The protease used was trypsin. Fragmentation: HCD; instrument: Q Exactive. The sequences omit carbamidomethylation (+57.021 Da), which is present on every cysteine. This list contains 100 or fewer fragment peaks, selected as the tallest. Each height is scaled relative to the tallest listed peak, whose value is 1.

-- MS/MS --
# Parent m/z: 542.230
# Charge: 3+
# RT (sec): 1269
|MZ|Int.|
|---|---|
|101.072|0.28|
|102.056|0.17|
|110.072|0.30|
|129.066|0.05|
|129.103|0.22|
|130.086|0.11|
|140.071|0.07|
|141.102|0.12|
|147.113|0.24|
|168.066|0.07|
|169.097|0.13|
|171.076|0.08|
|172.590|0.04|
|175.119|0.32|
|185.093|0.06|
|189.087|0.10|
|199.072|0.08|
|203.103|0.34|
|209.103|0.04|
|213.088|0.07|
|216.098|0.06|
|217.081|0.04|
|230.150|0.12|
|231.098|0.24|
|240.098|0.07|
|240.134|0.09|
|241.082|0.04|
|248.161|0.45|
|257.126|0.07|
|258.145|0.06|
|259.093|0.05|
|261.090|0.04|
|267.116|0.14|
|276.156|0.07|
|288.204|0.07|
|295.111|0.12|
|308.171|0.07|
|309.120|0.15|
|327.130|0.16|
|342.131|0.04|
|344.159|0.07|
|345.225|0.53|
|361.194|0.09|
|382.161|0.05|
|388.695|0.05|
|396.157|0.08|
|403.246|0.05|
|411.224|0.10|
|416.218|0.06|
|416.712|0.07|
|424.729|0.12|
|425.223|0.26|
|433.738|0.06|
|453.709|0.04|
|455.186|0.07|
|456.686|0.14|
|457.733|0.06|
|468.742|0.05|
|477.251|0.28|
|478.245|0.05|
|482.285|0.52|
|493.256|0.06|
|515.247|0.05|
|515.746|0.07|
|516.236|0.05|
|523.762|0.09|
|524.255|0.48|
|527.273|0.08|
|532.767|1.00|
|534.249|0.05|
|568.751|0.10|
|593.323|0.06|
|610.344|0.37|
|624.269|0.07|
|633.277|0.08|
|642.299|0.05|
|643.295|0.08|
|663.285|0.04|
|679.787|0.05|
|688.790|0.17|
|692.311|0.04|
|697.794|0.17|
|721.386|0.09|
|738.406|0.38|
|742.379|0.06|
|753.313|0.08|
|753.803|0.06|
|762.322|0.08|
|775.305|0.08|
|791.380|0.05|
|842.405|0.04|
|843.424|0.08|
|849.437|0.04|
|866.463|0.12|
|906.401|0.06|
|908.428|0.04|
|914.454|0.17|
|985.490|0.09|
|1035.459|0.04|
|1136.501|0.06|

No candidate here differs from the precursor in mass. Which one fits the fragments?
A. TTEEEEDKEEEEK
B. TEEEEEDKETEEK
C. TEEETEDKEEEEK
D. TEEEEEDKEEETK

C, namely TEEETEDKEEEEK.

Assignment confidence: 99%
Peak identities: E immonium 102.056; y1-H2O+ 129.103; y1-NH3+ 130.086; y1+ 147.113; y3++ 203.103; b2-H2O+ 213.088; b2+ 231.098; y2-H2O+ 258.145; y2+ 276.156; b3-H2O+ 342.131; y7++ 453.709; y4-H2O+ 516.236; y4+ 534.249; y9++ 568.751; y10-H2O++ 624.269; y10++ 633.277; y5+ 663.285; y11-H2O++ 688.790; y11++ 697.794; y12-H2O++ 753.313; y12-NH3++ 753.803; y12++ 762.322; y6+ 791.380; y7+ 906.401; y8+ 1035.459; y9+ 1136.501
Looks chimeric with: ESQQQHGLR (2+), giving y1+ 175.119; b2+ 217.081; y2+ 288.204; y3+ 345.225; y4+ 482.285; y5+ 610.344; y6+ 738.406; y7+ 866.463; b8+ 908.428